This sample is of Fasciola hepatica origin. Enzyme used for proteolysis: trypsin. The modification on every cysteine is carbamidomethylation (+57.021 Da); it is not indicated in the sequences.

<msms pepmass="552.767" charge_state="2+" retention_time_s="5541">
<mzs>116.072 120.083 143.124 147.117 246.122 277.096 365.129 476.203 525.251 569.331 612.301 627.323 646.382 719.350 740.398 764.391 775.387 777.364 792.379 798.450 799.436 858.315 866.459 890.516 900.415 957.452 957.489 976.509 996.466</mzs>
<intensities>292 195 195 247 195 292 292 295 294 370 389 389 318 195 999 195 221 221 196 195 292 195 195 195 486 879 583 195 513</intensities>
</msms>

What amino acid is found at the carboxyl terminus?
K = lysine.

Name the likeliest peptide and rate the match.
FGCLTTFMK 99%

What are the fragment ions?
120.083 is F immonium, 365.129 is b3, 627.323 is y5, 740.398 is y6, 900.415 is y7, 957.452 is y8

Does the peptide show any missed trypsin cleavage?
Zero missed sites.

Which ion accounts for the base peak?
The annotation at m/z 740.398 is y6, which stands for the last 6 residues (LTTFMK), charge 1+.